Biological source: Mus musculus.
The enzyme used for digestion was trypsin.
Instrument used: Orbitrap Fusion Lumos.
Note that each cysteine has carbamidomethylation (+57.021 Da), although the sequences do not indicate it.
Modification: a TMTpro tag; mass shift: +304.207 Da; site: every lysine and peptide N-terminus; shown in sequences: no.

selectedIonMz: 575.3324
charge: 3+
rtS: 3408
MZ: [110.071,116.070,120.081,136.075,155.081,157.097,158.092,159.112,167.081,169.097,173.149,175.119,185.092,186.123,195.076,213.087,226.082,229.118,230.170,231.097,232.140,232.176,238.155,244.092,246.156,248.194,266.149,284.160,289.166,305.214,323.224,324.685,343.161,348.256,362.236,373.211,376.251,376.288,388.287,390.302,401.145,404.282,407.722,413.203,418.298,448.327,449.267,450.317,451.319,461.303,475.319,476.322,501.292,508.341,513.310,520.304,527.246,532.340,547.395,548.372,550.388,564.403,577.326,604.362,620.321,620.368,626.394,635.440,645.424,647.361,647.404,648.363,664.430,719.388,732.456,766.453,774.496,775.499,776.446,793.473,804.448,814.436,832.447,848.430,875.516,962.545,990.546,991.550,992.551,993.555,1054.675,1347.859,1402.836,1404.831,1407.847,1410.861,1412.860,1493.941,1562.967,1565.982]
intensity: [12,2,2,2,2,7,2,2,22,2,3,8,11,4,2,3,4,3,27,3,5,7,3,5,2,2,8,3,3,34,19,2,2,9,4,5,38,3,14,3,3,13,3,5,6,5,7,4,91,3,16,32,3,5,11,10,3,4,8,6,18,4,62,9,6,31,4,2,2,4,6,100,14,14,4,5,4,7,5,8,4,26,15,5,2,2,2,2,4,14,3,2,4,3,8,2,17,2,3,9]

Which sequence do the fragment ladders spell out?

The neutral mass is 1722.975 Da for the 3+ precursor at m/z 575.3324.

y series, C-terminal residue first, counted from water plus a proton (19.018):
y1 451.319: +432.301 = K(+304.21)
y2 550.388: +99.069 = V
y3 664.430: +114.042 = N
y4 793.473: +129.043 = E
From the last y ion to the intact peptide (MH+): 930.51 = residues left unassigned

For the b series, read from the N-terminus and start from a proton (1.007):
b1 362.236: +361.229 = G with the terminal +304.21
b2 449.267: +87.031 = S
b3 520.304: +71.037 = A
b4 577.326: +57.022 = G
b5 648.363: +71.037 = A
b7 832.447: +184.084 = a mass that would fit P + S

b 832.447 plus y 793.473 differs from the neutral mass plus two protons by 99.07 = V

Sequence with mass gaps: GSAGA<184.084>VENVK.

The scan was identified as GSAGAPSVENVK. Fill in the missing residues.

The gap of 184.084 is PS, calculated 184.085.
The peptide's calculated mass is 1722.976 Da.

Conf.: 99%
Fragment ions: y1 (451.319), y2 (550.388), y3 (664.430), y4 (793.473), b1 (362.236), b2 (449.267), b3 (520.304), b4 (577.326), b5 (648.363), b7 (832.447), y3-NH3 (647.404), y4-NH3 (776.446), y5-NH3 (875.516), y6-NH3 (962.545), b7-H2O (814.436), a5 (620.368), a7 (804.448), int PSV-H2O (266.149), int PSV (284.160), int VEN (343.161), int PSVE (413.203), int PSVEN (527.246), tag ion (305.214)